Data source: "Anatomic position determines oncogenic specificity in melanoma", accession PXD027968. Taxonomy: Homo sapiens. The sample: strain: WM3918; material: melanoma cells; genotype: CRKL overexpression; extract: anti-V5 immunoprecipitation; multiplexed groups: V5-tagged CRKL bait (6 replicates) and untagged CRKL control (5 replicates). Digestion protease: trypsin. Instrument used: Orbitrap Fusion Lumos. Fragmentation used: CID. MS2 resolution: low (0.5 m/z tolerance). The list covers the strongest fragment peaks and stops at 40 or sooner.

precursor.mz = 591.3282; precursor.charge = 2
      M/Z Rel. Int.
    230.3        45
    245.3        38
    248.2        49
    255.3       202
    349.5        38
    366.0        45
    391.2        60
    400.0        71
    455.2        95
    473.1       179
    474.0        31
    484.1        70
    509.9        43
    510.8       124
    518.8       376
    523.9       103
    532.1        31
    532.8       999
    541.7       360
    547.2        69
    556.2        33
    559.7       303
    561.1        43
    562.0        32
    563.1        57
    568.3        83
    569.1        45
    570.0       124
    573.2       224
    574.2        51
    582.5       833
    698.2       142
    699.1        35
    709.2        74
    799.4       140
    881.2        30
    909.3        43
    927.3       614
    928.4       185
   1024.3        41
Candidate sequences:
1. [TMT6plex]-ATAPQTQHV | 0.99
Modified residues: a TMT 6/10/11-plex tag on the N-terminus
Formula: C48[13C]4H85N14[15N]O16
Calculated mass: 1180.6403 Da
Precursor error: +1.3 ppm
Explained intensity: 59%
Bonds covered: 6 of 8
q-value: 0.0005
Measured neutral mass: 1180.642 Da
Peptide ends: one end was not made by the enzyme
Order not fixed by the main ion series: T2-A3, P4-Q5
Assigned peaks:
y3-NH3: 366.0
b3-H2O: 455.2
b3: 473.1
b3 M+1: 474.0
y4: 484.1
b8-H2O^2: 523.9
b8^2: 532.8
prec-H2O^2: 582.5
b5: 698.2
b5 M+1: 699.1
y6: 709.2
b6: 799.4
y8: 881.2
b7-H2O: 909.3
b7: 927.3
b7 M+1: 928.4